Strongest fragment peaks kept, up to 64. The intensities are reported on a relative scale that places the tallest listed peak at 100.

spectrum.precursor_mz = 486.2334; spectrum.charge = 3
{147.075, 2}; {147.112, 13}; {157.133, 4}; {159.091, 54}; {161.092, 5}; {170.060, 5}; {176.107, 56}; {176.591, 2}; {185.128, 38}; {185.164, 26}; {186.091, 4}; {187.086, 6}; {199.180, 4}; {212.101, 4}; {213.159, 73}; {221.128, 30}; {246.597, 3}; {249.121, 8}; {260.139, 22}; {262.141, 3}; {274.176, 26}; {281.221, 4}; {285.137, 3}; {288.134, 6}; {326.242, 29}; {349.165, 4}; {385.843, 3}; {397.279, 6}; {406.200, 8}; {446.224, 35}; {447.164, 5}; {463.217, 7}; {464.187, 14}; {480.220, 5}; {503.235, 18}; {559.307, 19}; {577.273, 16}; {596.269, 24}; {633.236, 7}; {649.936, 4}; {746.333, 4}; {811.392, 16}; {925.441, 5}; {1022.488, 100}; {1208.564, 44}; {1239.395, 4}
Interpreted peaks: 147.112 y1; 262.141 y2; 446.224 y4; 559.307 y5; 811.392 y7; 406.200 y7++; 925.441 y8; 463.217 y8++; 1022.488 y9; 1208.564 y10; 249.121 b2; 503.235 y9-NH3++; 596.269 y10-NH3++; 221.128 a2; 212.101 internal PN; 260.139 internal TW-CO; 288.134 internal TW; 464.187 internal PNHD; 480.220 internal NHDL; 577.273 internal PNHDL; 159.091 imm(W)
Candidate: FTWPNHDLPSDK (firm)
Chemical formula: C67H93N17O20
Calculated monoisotopic mass: 1455.6783 Da
Explained intensity: 58%
Precursor neutral mass: 1455.678 Da
Order not fixed by the main ion series: F1-T2, H6-D7, P9-S10

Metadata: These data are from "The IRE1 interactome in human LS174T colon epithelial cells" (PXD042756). organism=Homo sapiens. Sample conditions: strain: LS174T; material: colon epithelial cell line. Enzymatic digestion was performed using trypsin. For these measurements the instrument was Q Exactive. Where isotope peaks gave a fragment's charge, it was converted to its singly charged m/z.